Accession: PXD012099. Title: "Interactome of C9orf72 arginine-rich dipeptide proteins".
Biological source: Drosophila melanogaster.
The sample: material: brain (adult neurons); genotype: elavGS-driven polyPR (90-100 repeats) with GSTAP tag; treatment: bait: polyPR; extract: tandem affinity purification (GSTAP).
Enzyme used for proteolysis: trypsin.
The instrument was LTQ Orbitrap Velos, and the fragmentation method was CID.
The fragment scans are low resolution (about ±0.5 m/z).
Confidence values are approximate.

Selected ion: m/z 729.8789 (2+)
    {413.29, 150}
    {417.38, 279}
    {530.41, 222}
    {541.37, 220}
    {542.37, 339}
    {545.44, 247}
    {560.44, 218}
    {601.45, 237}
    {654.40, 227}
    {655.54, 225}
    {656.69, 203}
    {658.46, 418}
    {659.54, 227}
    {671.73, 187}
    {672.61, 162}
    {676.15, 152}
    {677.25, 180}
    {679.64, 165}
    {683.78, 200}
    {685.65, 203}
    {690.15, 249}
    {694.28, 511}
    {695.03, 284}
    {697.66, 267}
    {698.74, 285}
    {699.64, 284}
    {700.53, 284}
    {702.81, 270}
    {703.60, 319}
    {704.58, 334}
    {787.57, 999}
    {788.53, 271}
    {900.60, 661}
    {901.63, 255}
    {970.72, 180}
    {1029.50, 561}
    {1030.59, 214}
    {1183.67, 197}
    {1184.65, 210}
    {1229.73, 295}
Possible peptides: no peptide assigned